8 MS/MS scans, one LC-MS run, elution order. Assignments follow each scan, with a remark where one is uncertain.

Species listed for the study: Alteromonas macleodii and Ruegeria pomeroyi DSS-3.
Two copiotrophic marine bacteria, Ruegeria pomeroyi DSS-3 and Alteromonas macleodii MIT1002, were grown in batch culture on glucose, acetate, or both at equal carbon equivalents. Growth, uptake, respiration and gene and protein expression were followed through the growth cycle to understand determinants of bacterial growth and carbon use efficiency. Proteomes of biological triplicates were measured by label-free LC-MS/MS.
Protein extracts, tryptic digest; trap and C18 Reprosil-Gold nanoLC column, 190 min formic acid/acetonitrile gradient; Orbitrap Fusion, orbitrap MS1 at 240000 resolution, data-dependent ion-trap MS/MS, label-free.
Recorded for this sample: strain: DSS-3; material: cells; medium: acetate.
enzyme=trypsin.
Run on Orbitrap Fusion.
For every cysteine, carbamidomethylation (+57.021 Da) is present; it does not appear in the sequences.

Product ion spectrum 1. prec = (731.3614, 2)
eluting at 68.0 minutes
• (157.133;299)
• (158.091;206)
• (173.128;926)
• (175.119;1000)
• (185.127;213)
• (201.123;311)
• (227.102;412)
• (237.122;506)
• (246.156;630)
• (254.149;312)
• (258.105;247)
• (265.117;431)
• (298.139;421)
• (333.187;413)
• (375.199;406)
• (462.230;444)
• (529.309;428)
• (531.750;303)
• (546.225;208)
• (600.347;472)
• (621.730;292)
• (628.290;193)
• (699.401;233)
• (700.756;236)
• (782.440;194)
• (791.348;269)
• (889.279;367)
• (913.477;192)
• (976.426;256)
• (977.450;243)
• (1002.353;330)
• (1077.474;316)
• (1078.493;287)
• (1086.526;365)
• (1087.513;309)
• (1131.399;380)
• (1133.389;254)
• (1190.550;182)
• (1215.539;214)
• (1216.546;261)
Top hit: ASILTGQYAMNHR (0.85); or anything else (0.15)
Share of listed intensity explained: 20%
Protein match: Phosphonate monoester hydrolase, putative (SPOA0390, Q5LKJ1)
Labelled peaks:
m/z 158.09: y1-NH3
m/z 175.12: y1
m/z 254.15: b3-H2O
m/z 628.29: y5
m/z 791.35: y6
m/z 976.43: y8
m/z 1077.47: y9
m/z 1190.55: y10

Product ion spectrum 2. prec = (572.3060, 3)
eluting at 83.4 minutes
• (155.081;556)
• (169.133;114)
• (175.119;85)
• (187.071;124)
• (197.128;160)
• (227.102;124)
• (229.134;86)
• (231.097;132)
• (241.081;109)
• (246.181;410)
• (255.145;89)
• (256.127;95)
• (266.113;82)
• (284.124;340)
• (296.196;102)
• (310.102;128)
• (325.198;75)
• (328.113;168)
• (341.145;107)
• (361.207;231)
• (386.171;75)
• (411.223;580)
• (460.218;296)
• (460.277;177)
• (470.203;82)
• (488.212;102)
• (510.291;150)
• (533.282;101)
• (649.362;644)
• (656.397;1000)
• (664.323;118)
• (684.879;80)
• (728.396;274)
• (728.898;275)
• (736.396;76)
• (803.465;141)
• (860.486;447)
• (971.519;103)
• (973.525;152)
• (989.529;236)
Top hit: none found
Part of the spectrum fits: GPEGFPVVDVK/2 at m/z 572.31, with b2 155.08, y2 246.18, b3 284.12, b4 341.15, y3 361.21, y4 460.28, b5 488.21, y6 656.40, y7 803.47, y8 860.49, y9 989.53

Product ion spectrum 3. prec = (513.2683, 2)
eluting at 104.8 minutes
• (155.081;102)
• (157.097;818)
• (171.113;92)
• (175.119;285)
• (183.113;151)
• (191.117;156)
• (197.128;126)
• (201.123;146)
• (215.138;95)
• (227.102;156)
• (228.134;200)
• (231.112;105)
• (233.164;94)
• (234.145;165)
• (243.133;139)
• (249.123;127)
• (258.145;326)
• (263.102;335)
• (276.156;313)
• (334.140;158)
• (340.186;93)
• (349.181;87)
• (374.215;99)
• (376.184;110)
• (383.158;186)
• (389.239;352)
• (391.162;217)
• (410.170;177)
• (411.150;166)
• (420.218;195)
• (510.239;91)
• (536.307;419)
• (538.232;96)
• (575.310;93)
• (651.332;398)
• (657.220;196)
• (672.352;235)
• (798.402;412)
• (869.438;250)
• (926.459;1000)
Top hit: no peptide assigned

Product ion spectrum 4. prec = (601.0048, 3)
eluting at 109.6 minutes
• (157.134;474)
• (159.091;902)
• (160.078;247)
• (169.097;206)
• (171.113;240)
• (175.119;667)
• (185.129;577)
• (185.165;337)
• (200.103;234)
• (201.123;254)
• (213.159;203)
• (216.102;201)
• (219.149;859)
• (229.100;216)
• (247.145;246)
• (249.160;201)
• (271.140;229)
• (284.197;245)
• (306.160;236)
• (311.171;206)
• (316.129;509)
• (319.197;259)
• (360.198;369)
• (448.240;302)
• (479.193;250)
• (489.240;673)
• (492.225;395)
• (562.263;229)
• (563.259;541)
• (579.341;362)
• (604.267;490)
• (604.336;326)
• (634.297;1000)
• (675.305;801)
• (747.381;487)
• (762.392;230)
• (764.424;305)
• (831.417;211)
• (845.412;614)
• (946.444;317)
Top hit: no reliable match
Part of the spectrum fits: VLNGVLETMGLADEGQR/3 at m/z 601.31, with y1 175.12, b2 213.16, y3 360.20, y4 489.24, y5 604.27, y6 675.31, y8 845.41

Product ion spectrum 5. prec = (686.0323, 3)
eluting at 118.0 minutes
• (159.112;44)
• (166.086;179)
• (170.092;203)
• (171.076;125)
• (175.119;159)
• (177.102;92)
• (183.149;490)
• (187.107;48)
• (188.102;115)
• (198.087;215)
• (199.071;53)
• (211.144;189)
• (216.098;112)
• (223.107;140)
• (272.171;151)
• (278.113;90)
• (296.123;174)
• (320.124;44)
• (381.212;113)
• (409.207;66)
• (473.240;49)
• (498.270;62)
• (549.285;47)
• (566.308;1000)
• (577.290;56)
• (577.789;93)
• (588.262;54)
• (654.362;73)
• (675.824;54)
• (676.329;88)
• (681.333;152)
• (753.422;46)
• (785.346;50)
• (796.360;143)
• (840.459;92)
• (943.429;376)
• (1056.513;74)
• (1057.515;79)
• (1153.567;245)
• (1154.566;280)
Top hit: SVIHEVETIAHSVGVPEPR (0.90)
Share of listed intensity explained: 11%
Protein match: Glutamate synthase family protein (SPO3272, Q5LND9)
Labelled peaks:
m/z 159.11: a2
m/z 175.12: y1
m/z 187.11: b2
m/z 272.17: y2
m/z 498.27: y4
m/z 654.36: y6
m/z 753.42: y7
m/z 840.46: y8
Looks chimeric with: QSPIFDDPFFR/2 at m/z 684.83, with b2 216.10, y4 566.31, y5 681.33, y6 796.36, y7 943.43, y8 1056.51, y9 1153.57

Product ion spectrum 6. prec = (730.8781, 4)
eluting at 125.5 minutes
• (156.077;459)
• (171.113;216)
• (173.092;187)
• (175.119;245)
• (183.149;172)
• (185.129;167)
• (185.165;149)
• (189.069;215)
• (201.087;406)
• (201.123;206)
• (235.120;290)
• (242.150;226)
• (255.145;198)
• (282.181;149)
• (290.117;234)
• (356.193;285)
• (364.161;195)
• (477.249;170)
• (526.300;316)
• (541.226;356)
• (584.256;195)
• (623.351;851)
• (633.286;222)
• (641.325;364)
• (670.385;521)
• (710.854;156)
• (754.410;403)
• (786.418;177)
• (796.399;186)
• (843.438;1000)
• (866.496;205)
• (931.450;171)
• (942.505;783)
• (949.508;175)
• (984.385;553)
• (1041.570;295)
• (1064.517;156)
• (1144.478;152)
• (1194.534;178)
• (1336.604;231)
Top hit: MGTAEVESALVAHAAVAEAAVVGYPHEIK (0.90)
Share of listed intensity explained: 41%
Protein match: Acetyl-coenzyme A synthetase (acs, Q5LSF5)
Labelled peaks:
m/z 189.07: b2
m/z 242.15: AAV internal
m/z 290.12: b3
m/z 364.16: PHE internal
m/z 477.25: PHEI internal
m/z 526.30: y4
m/z 623.35: y5
m/z 710.85: b15-H2O^2
m/z 786.42: y6
m/z 843.44: y7
m/z 931.45: b20-H2O^2
m/z 942.51: y8
m/z 1041.57: y9

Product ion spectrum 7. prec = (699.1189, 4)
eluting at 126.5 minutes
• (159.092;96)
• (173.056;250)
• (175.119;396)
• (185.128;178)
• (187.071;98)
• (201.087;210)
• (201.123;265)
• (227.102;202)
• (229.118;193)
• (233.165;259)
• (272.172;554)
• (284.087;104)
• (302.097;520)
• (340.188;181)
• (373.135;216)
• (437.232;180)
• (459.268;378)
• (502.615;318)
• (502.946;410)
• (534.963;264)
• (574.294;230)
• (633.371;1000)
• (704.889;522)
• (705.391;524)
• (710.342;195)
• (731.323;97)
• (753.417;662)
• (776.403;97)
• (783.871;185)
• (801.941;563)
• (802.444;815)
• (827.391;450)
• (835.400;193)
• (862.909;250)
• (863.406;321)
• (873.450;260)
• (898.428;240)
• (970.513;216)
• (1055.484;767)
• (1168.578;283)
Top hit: FLSPEIFEDLPPPAAPARPDPLTFR (0.90)
Share of listed intensity explained: 46%
Protein match: Antifreeze glycopeptide polyprotein (SPO1633, Q5LSY1)
Labelled peaks:
m/z 175.12: y1
m/z 233.17: a2
m/z 340.19: PEI internal
m/z 502.62: y14^3
m/z 502.95: y14^3 13C
m/z 534.96: y15^3
m/z 633.37: y5
m/z 704.89: y13^2
m/z 705.39: y13^2 13C
m/z 731.32: PEIFED internal
m/z 753.42: y14^2
m/z 801.94: y15^2
m/z 802.44: y15^2 13C
Looks chimeric with: DGEAASFGGHIGYNFDLGNR/3 at m/z 699.65, with b2 173.06, b3 302.10, b4 373.14, y4 459.27, y5 574.29, y7 835.40, y9 1055.48, y10 1168.58

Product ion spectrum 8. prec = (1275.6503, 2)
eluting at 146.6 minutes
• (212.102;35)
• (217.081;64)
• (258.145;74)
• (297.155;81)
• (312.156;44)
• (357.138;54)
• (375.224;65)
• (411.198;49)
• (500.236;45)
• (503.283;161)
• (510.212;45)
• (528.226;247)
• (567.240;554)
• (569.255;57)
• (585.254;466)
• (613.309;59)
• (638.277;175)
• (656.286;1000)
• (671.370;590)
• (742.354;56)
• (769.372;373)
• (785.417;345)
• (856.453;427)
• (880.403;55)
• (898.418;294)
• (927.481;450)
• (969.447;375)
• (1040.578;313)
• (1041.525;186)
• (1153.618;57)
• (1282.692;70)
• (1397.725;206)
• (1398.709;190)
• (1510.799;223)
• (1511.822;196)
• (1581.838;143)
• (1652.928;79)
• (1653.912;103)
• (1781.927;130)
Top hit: (pyro)-QVTDTGAIEAALDEIIAANPAQVEK (0.99)
Share of listed intensity explained: 87%
Protein match: Aspartyl/glutamyl-tRNA(Asn/Gln) amidotransferase subunit B (gatB, Q5LPK1)
Labelled peaks:
m/z 212.10: NP internal
m/z 217.08: TD internal
m/z 258.15: y2-H2O
m/z 297.16: PAQ internal
m/z 312.16: b3
m/z 375.22: y3
m/z 411.20: NPAQ internal
m/z 500.24: a5
m/z 503.28: y4
m/z 510.21: b5-H2O
m/z 528.23: b5
m/z 567.24: b6-H2O
m/z 585.25: b6
m/z 638.28: b7-H2O
m/z 656.29: b7
m/z 671.37: y6
m/z 769.37: b8
m/z 785.42: y7
m/z 856.45: y8
m/z 880.40: b9-H2O
m/z 898.42: b9
m/z 927.48: y9
m/z 969.45: b10
m/z 1040.58: y10
m/z 1282.69: y12
m/z 1397.73: y13
m/z 1510.80: y14
m/z 1581.84: y15
m/z 1781.93: y17